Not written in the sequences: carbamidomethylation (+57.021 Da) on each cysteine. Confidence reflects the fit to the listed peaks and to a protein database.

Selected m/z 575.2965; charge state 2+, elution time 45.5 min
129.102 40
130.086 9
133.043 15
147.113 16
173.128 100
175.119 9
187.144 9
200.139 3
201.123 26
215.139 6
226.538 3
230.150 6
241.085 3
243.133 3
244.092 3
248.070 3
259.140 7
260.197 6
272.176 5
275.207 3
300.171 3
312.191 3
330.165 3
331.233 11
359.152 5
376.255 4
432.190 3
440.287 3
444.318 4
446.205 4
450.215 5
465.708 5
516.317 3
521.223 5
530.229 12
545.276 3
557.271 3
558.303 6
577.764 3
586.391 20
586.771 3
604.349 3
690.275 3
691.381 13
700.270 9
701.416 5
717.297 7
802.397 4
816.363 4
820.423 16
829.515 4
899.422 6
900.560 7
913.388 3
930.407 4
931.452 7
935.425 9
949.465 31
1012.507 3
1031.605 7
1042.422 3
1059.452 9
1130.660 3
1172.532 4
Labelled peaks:
mz,ion
147.113,y1+ +K
260.197,y2+ +L
331.233,y3+ +A
444.318,y4+ +I
604.349,y5+ +C
691.381,y6+ +S
820.423,y7+ +E
949.465,y8+ +E
201.123,b2+ +SL
330.165,b3+ +E
129.102,y1-H2O+
130.086,y1-NH3+
931.452,y8-H2O+
173.128,a2+
215.139,LE-CO internal
243.133,LE internal
248.070,SC internal
432.190,SCIA internal
133.043,C(cam) immonium
Ranked matches:
- SLEESCIALK, probability 99%
Mods: only the fixed ones
Intensity explained: 57%
Bond coverage: 8 of 9
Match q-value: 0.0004
From protein: Glutamine synthetase, type I (Ferpe_1870, H9UEH6)
Protein positions: 404-413
Species: Fervidobacterium pennivorans
Measured neutral mass: 1148.578 Da

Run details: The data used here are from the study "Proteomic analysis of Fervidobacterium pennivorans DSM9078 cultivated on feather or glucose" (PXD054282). The sample was obtained from Fervidobacterium pennivorans DSM 9078. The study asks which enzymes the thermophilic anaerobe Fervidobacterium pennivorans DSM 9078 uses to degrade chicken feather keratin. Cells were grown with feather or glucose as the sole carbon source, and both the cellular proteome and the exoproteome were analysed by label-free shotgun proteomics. Proteins were proteolysed with trypsin. Source instrument: Orbitrap Exploris 480.